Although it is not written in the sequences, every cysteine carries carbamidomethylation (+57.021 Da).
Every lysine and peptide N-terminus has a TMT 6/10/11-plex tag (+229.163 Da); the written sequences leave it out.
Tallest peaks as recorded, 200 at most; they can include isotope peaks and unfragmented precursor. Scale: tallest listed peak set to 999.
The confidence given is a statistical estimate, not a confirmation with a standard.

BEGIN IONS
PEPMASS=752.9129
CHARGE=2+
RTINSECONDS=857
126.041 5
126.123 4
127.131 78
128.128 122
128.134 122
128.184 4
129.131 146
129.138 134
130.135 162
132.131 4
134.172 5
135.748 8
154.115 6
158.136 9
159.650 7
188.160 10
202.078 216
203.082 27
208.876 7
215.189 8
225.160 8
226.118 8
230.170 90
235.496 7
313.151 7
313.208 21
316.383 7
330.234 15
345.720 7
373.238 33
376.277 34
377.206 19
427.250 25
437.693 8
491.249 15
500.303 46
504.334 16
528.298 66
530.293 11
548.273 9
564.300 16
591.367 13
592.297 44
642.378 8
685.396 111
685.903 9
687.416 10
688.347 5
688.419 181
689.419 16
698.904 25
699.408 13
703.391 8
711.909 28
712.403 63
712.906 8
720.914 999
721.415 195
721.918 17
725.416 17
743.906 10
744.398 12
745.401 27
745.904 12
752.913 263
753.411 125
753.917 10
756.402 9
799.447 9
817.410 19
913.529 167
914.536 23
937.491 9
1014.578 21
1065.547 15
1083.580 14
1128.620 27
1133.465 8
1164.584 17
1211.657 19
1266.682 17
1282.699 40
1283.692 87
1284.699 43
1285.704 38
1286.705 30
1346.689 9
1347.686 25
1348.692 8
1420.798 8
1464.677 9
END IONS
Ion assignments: 126.123: tag reporter; 127.131: tag reporter; 128.128: tag reporter; 128.134: tag reporter; 129.131: tag reporter; 129.138: tag reporter; 130.135: tag reporter; 230.170: tag ion; 313.151: int. NTP; 376.277: y1; 377.206: b1; 427.250: b2-CH4SO; 491.249: b2; 504.334: y2; 528.298: b3-CH4SO; 564.300: a3; 591.367: y3; 592.297: b3; 688.419: y4; 689.419: y4 M+1; 720.914: parent-CH4SO^2; 721.415: parent-CH4SO^2 M+1; 721.918: parent-CH4SO^2 M+2; 743.906: parent-H2O^2; 744.398: parent-NH3^2; 752.913: parent^2; 753.411: b5-CH4SO; 799.447: y5-NH3; 817.410: b5; 913.529: y6; 914.536: y6 M+1; 937.491: b7-CH4SO; 1014.578: y7; 1065.547: b8-CH4SO; 1128.620: y8
Rank 1: M[Oxidation]NTPQPSQK
Conf.: 99%
Molecular formula: C58[13C]8H111N15[15N]2O20S
Monoisotopic mass: 1503.8121 Da
Mass error: -0.6 ppm
Source protein: DoxX family protein (EU348_08125, A0A411DLD2)
Location: 1-9
Neutral mass: 1503.811 Da
Residues whose order the peaks leave open: P4-Q5

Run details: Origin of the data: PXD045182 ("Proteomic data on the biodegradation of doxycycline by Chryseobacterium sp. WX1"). Species of origin: Chryseobacterium sp. P567. The protease here was trypsin. These are HCD spectra acquired on Orbitrap Exploris 480.